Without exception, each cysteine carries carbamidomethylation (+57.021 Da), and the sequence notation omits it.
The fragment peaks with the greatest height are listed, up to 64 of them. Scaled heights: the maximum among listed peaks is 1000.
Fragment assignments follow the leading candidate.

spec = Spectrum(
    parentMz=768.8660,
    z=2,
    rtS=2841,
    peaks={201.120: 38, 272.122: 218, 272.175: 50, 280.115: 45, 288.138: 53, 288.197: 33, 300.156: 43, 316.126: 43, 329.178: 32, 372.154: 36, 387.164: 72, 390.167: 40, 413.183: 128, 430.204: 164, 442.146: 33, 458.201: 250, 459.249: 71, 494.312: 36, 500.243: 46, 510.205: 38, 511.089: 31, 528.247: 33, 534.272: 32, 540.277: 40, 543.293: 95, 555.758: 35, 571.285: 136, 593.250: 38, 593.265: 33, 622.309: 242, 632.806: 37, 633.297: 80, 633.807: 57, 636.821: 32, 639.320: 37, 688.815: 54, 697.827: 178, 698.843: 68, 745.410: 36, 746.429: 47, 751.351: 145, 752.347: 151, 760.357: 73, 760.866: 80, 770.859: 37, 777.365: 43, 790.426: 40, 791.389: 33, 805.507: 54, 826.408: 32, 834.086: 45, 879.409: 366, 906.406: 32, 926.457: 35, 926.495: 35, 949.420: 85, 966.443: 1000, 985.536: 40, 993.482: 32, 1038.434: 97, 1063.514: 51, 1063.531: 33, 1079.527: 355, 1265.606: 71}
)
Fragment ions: 272.122 [b(3)] | 316.126 [internal-EW] | 387.164 [internal-AEW] | 430.204 [a(4)] | 458.201 [b(4)] | 459.249 [y(3)] | 543.293 [a(5)] | 571.285 [b(5)] | 622.309 [y(4)] | 633.297 [y(9) 2+] | 688.815 [y(10)-H2O 2+] | 697.827 [y(10) 2+] | 751.351 [y(5)] | 760.357 [prec-NH3 2+] | 879.409 [y(6)] | 949.420 [y(7)-NH3] | 966.443 [y(7)] | 1079.527 [y(8)] | 1265.606 [y(9)]
Peptide call: AAEWLSQEYFHR
Assignment confidence: 0.99
Runners-up: none
PTMs: none | Backbone bonds with an ion: 8 of 11 | Protein: E3 ubiquitin-protein ligase RNF213 (RNF213, Q63HN8) | Cleavage: one end was not made by the enzyme | Order taken from the database: F10-R12

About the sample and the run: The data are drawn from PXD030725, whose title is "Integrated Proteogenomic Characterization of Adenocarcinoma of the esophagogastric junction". Material from Homo sapiens was analysed. Recorded for this sample: material: esophagogastric junction tissue. The peptides result from digestion with trypsin. Instrument used: autoflex.